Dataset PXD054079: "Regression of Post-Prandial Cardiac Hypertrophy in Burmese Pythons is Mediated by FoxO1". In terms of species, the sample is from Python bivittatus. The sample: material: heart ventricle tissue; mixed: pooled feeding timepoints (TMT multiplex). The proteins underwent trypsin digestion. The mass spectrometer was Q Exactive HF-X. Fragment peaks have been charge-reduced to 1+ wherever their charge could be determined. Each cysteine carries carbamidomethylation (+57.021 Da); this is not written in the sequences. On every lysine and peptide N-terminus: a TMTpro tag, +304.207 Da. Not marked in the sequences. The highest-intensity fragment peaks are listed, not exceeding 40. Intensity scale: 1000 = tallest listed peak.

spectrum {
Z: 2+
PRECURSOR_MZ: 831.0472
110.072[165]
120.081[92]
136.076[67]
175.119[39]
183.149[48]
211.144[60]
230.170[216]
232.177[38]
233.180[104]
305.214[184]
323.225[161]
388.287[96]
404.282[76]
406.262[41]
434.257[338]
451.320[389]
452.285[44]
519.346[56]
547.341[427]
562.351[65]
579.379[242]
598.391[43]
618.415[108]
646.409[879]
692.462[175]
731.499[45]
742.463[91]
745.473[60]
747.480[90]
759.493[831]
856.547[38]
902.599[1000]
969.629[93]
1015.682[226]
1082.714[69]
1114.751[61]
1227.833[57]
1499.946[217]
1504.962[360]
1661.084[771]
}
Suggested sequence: ELVIPLIQK
Confidence: confident
Other candidates: none
Modifications: only the fixed ones
Calculated monoisotopic mass: 1660.0784 Da
Error: +0.9 ppm
Backbone bonds with an ion: 8 of 8
Precursor neutral mass: 1660.080 Da
Residues whose order the peaks leave open: none
Marked peaks: 902.599 (y5+), 646.409 (b3+), 759.493 (b4+), 1661.084 (precursor+), 547.341 (b2+), 451.320 (y1+), 434.257 (b1+), 579.379 (y2+), 1015.682 (y6+), 305.214 (cleaved tag), 692.462 (y3+), 618.415 (a3+), 969.629 (b6+), 1082.714 (b7+), 562.351 (y2-NH3+), 1114.751 (y7+), 211.144 (IP internal), 1227.833 (y8+), 519.346 (a2+), 183.149 (IP-CO internal), 731.499 (a4+), 452.285 (PLIQ internal), 406.262 (a1+), 856.547 (b5+)